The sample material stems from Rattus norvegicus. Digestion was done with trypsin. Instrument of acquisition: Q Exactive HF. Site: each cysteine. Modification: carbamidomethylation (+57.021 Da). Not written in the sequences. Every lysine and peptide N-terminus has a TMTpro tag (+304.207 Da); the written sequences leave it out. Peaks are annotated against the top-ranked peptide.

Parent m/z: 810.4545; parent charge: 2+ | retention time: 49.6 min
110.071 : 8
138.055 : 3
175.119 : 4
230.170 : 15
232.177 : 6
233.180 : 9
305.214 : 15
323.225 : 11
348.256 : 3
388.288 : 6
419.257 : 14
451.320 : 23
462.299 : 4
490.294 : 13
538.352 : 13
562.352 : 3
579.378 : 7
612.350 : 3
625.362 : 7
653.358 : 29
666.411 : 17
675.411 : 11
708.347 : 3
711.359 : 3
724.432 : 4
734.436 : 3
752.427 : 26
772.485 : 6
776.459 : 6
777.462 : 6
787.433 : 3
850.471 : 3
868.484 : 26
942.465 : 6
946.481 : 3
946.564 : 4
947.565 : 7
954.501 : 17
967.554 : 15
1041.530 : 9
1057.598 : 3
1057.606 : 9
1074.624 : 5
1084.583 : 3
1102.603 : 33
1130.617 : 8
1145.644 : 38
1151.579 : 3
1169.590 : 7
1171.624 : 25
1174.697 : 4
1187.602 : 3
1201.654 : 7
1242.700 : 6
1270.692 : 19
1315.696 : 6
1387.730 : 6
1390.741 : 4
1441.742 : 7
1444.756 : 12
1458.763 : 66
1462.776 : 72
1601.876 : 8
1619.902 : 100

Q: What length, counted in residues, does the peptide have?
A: Residue count: 8.

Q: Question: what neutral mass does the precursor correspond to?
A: The expression (m/z − 1.00728) × 2 evaluates to 1618.894 Da.

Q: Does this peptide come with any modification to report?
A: Yes, record oxidation on W5.

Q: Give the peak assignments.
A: cleaved tag (305.214) | b1 (419.257) | y1 (451.320) | a2 (462.299) | b2 (490.294) | y2-NH3 (562.352) | y2 (579.378) | a3 (625.362) | b3 (653.358) | y3 (666.411) | a4 (724.432) | b4 (752.427) | y4-H2O (850.471) | y4 (868.484) | b5 (954.501) | y5 (967.554) | b6 (1041.530) | y6 (1130.617) | b7-H2O (1151.579) | b7 (1169.590) | y7 (1201.654) | p (1619.902)

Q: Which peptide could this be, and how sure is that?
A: NAYVW[+15.9949]SQK [fairly confident]

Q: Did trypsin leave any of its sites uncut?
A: No missed sites.

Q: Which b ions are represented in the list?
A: b1, b2, b3, b4, b5, b6 and b7.

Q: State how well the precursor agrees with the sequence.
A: Since the calculated m/z is 810.4555, the error works out to -1.2 ppm.